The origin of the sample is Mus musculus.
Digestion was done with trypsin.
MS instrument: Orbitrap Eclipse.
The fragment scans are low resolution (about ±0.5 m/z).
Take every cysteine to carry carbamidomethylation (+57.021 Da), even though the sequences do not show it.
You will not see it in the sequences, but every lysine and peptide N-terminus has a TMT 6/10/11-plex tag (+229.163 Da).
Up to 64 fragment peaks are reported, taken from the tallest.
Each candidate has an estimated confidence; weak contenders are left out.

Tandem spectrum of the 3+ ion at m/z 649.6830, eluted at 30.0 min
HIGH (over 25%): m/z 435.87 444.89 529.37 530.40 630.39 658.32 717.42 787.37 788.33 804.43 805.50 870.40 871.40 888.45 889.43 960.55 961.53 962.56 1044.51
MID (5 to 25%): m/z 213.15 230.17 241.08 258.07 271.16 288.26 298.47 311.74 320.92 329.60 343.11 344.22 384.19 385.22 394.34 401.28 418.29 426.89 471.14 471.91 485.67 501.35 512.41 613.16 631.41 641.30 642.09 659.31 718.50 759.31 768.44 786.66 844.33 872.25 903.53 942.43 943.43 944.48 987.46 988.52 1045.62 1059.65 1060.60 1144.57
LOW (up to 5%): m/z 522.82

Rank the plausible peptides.
1. NGQEETVGVSSTQLIR (confident)

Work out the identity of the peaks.
y2 288.26
y4 529.37
y5 630.39
y6 717.42
y7 804.43
y8 903.53
y9 960.55
y10 1059.65
b1 344.22
b4 658.32
b5 787.37
b6 888.45
b6^2 444.89
b7 987.46
b8 1044.51
b8^2 522.82
y2-17 271.16
y9-18^2 471.91
b4-17 641.30
b6-18 870.40
a3 501.35
y3 or b2 401.28
y5 M+1 631.41
b5 M+1 788.33
y7 M+1 805.50
b6 M+1 889.43
y9 M+1 961.53
b7 M+1 988.52
b8 M+1 1045.62
y10 M+1 1060.60

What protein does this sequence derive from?
H-2 class II histocompatibility antigen, A-D beta chain (H2-Ab1, P01921), residues 162 to 177; it is shared, with other genes numbering 12.

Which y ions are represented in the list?
y2, y4, y5, y6, y7, y8, y9 and y10.